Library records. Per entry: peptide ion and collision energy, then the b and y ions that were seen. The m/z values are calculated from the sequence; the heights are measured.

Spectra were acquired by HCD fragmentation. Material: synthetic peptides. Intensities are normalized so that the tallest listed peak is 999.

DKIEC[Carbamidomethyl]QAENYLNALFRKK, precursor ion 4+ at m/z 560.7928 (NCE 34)
147.113	160	y1+
243.632	10	b4++
244.129	320	b2+
275.208	80	y2+
323.647	170	b5++
346.234	20	y5++
357.213	250	b3+
381.753	110	y6++
384.901	10	y9+++
387.676	150	b6++
422.915	10	y10+++
423.195	70	b7++
431.309	120	y3+
438.774	300	y7++
486.256	500	b4+
495.316	579	y8++
576.848	529	y9++
578.377	310	y4+
585.638	30	y14+++
633.870	999	y10++
646.286	270	b5+
691.461	270	y5+
698.391	879	y11++
733.909	619	y12++
762.498	290	y6+
774.345	270	b6+
775.351	90	b13++
797.939	60	y13++
845.382	130	b7+
876.541	519	y7+
877.954	20	y14++
974.425	40	b8+
989.625	210	y8+
1088.468	30	b9+
1152.689	40	y9+
1266.732	20	y10+

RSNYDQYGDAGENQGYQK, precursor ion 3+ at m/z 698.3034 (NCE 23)
147.113	148	y1+
275.171	185	y2+
358.183	74	b3+
369.182	37	y6++
382.670	148	b6++
438.235	74	y3+
462.215	148	y8++
464.201	148	b7++
492.712	74	b8++
495.256	259	y4+
497.733	222	y9++
521.247	259	b4+
550.226	333	b9++
555.247	74	y10++
583.757	148	y11++
585.744	259	b10++
614.255	111	b11++
623.315	111	y5+
636.274	111	b5+
665.289	333	y12++
678.776	111	b12++
735.798	74	b13++
737.358	333	y6+
764.332	999	b6+
799.827	148	b14++
828.338	74	b15++
866.400	185	y7+
909.869	111	b16++
923.422	777	y8+
927.396	259	b7+
973.899	111	b17++
984.417	74	b8+
994.459	222	y9+
1099.444	222	b9+
1109.486	111	y10+
1166.507	185	y11+
1170.481	148	b10+
1227.503	74	b11+
1329.571	111	y12+

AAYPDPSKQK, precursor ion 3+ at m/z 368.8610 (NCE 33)
143.081	145	b2+
147.113	105	y1+
275.171	92	y2+
294.179	171	y5++
351.693	26	y6++
400.219	210	y7++
403.266	92	y3+
490.298	158	y4+
587.351	999	y5+
702.378	184	y6+
799.431	131	y7+

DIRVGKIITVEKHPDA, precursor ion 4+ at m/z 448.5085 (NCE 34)
193.113	30	b3++
205.082	160	y2+
229.118	110	b2+
284.148	20	y5++
302.135	999	y3+
335.206	70	b6++
348.669	30	y6++
385.219	360	b3+
391.748	430	b7++
398.203	50	y7++
439.194	230	y4+
448.290	240	b8++
484.288	120	b4+
497.300	130	b13+++
498.814	150	b9++
505.269	190	y9++
521.639	70	y14+++
529.651	60	b14+++
541.309	290	b5+
548.348	60	b10++
559.333	130	y15+++
561.811	50	y10++
567.289	190	y5+
567.993	110	b15+++
612.869	30	b11++
669.404	859	b6+
676.917	40	b12++
696.331	370	y6+
782.488	230	b7+
795.400	140	y7+
895.572	30	b8+
896.447	190	y8+
1009.531	30	y9+
1224.731	20	b11+

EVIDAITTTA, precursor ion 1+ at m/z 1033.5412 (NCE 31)
191.103	60	y2+
229.118	350	b2+
342.202	90	b3+
457.229	310	b4+
528.266	999	b5+
641.350	160	b6+
742.398	90	b7+

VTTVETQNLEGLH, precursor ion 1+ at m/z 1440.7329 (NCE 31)
156.077	999	y1+
201.123	140	b2+
269.161	120	y2+
302.171	110	b3+
326.182	689	y3+
401.239	190	b4+
455.225	420	y4+
530.282	280	b5+
568.309	719	y5+
631.330	190	b6+
682.352	849	y6+
759.388	220	b7+
810.410	290	y7+
873.431	450	b8+
911.458	639	y8+
986.515	559	b9+
1040.501	380	y9+
1115.558	180	b10+
1172.579	270	b11+
1240.617	220	y11+
1285.663	190	b12+

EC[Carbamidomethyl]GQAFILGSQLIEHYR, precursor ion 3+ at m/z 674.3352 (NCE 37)
175.119	150	y1+
290.081	90	b2+
338.182	130	y2+
415.730	30	y6++
475.241	300	y3+
523.275	40	y8++
551.786	130	y9++
604.284	430	y4+
608.328	120	y10++
664.870	30	y11++
717.368	430	y5+
830.452	430	y6+
958.510	180	y7+
1045.542	200	y8+
1102.564	999	y9+
1215.648	549	y10+
1328.732	120	y11+

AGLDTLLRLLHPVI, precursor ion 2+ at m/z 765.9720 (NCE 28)
132.102	10	y1+
231.170	80	y2+
242.150	20	b3+
328.223	969	y3+
357.177	40	b4+
420.751	30	b8++
458.225	20	b5+
465.282	160	y4+
477.293	40	b9++
533.835	20	b10++
571.309	20	b6+
587.887	80	y10++
602.364	609	b11++
645.401	30	y11++
650.890	200	b12++
684.393	10	b7+
691.450	20	y6+
700.425	410	b13++
701.943	20	y12++
730.453	30	y13++
840.494	70	b8+
847.551	90	y7+
953.578	70	b9+
960.635	60	y8+
1066.662	430	b10+
1073.719	30	y9+
1174.767	30	y10+
1203.721	999	b11+
1289.794	20	y11+

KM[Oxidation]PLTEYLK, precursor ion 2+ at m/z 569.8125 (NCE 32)
147.113	220	y1+
260.197	100	y2+
276.138	210	b2+
423.260	90	y3+
432.247	70	y7++
496.760	10	b8++
505.765	60	y8++
552.303	50	y4+
653.350	110	y5+
716.365	70	b6+
766.435	40	y6+
863.487	999	y7+
879.428	60	b7+
992.512	40	b8+
1010.523	100	y8+

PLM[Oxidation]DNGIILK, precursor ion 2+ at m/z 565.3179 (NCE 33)
147.113	966	y1+
211.144	755	b2+
260.197	988	y2+
358.180	444	b3+
373.281	511	y3+
460.250	67	y8++
473.206	322	b4+
486.365	55	y4+
516.792	200	y9++
543.386	144	y5+
587.249	100	b5+
644.271	455	b6+
657.429	400	y6+
757.355	655	b7+
772.456	666	y7+
870.439	322	b8+
919.492	999	y8+
983.523	33	b9+
1032.576	444	y9+

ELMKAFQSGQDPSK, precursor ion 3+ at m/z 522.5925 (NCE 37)
147.113	150	y1+
234.145	190	y2+
243.134	30	b2+
331.198	999	y3+
446.225	140	y4+
573.307	20	b5+
574.283	40	y5+
596.801	30	y11++
631.305	220	y6+
662.322	20	y12++
718.337	390	y7+
720.375	40	b6+
846.395	30	y8+
993.464	60	y9+
1064.501	60	y10+